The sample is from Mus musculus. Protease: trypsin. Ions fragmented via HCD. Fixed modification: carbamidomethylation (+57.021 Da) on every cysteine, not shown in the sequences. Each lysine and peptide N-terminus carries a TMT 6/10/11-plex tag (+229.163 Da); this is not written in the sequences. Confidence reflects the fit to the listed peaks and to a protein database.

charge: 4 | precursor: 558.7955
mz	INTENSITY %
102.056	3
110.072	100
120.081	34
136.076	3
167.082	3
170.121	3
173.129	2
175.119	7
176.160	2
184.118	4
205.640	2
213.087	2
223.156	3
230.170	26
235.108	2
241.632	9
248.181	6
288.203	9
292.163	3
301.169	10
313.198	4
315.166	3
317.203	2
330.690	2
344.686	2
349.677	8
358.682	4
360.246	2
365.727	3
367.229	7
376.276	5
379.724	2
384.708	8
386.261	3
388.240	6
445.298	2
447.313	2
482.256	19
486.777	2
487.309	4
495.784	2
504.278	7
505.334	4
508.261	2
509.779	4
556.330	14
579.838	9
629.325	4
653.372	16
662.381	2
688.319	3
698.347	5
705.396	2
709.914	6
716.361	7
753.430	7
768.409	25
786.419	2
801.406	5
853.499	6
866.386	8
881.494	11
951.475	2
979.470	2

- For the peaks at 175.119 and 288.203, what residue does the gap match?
  Gap of 113.084 observed, consistent with residue mass 113.084 for leucine or isoleucine (L/I).

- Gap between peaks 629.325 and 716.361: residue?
  The observed gap, 87.036, agrees with the residue mass of serine (S), 87.032.

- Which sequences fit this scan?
  HDFSLFKLS[Phospho]DSEIR
Confidence in the match: 0.98

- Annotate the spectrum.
  - y_1, 175.12
- y_2, 288.20
- y_4, 504.28
- b_1, 367.23
- b_1^2, 184.12
- b_2, 482.26
- b_2^2, 241.63
- b_3, 629.33
- b_3^2, 315.17
- b_4, 716.36
- b_4^2, 358.68
- y_7-98, 801.41
- y_8-98^2, 579.84
- y_9-98^2, 653.37
- y_10-98^2, 709.91
- y_11-98^2, 753.43
- b_4-18, 698.35
- b_4-18^2, 349.68
- internal FS, 235.11
- internal FK, 505.33
- imm. E, 102.06
- imm. H, 110.07
- imm. F, 120.08
- intact tag, 230.17